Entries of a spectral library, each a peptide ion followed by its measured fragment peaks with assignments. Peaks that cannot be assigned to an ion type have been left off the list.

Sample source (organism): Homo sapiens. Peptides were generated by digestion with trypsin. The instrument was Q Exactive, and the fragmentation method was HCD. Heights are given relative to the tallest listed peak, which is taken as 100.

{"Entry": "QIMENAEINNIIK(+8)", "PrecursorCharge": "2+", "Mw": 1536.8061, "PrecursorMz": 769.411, "mz": [101.0713, 102.0556, 104.0533, 137.1157, 155.1272, 186.0874, 214.1549, 224.1391, 225.1228, 228.1337, 229.0936, 233.0951, 242.1497, 244.0924, 261.0903, 268.2110, 297.1195, 315.1299, 342.1771, 355.1794, 356.1626, 373.1934, 375.1328, 381.2966, 455.2605, 484.2264, 495.3355, 609.3802, 669.3005, 670.2870, 722.4641, 760.4095, 798.3512, 851.5129, 922.5552, 1025.4617, 1026.4741, 1036.5819, 1139.5114, 1148.5875, 1165.6195, 1296.6685], "int": [13, 11, 64, 13, 29, 6, 100, 21, 8, 9, 11, 7, 36, 6, 24, 19, 6, 7, 18, 6, 17, 8, 8, 7, 6, 6, 12, 24, 5, 12, 18, 9, 17, 18, 14, 4, 9, 19, 11, 6, 13, 21], "annotation": ["a1", "Imm-E", "Imm-M", "y1-H2O", "y1", "NA internal", "a2", "b2-H2O", "b2-NH3", "IN internal", "NN internal", "ME-CO internal", "b2", "EN internal", "ME internal", "y2", "ENA-H2O internal", "ENA internal", "INN internal", "b3-H2O", "b3-NH3", "b3", "MEN internal", "y3", "INNI internal", "b4-H2O", "y4", "y5", "b6-H2O", "b6-NH3", "y6", "prec-H2O++", "b7-H2O", "y7", "y8", "b9-H2O", "b9-NH3", "y9", "b10-H2O", "y10-NH3", "y10", "y11"]}
Match confidence: 0.99

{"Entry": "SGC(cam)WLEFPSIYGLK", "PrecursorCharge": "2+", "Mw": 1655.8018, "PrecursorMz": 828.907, "mz": [120.0809, 129.1022, 130.0861, 133.0429, 136.0755, 143.1174, 147.1126, 159.0914, 171.1129, 185.0921, 218.0590, 260.1968, 272.1770, 277.0942, 280.1645, 298.1749, 300.1713, 305.0906, 317.2168, 319.1219, 347.1150, 429.2101, 463.1745, 480.2809, 491.1718, 593.3647, 777.4493, 924.5157, 1035.5450, 1053.5590, 1166.6443, 1352.7146], "int": [68, 45, 12, 100, 21, 11, 26, 78, 10, 13, 11, 10, 16, 16, 13, 11, 11, 99, 26, 23, 18, 10, 13, 58, 11, 11, 83, 55, 13, 50, 34, 9], "annotation": ["Imm-F", "y1-H2O", "y1-NH3", "Imm-C(cam)", "Imm-Y", "GL-CO internal", "y1", "Imm-W", "GL internal", "PS internal", "GC(cam) internal", "y2", "WL-CO internal", "a3", "PSI-H2O internal", "PSI internal", "WL internal", "b3", "y3", "C(cam)W-CO internal", "C(cam)W internal", "WLE internal", "a4", "y4", "b4", "y5", "y7", "y8", "y9-H2O", "y9", "y10", "y11"]}
Match confidence: 0.99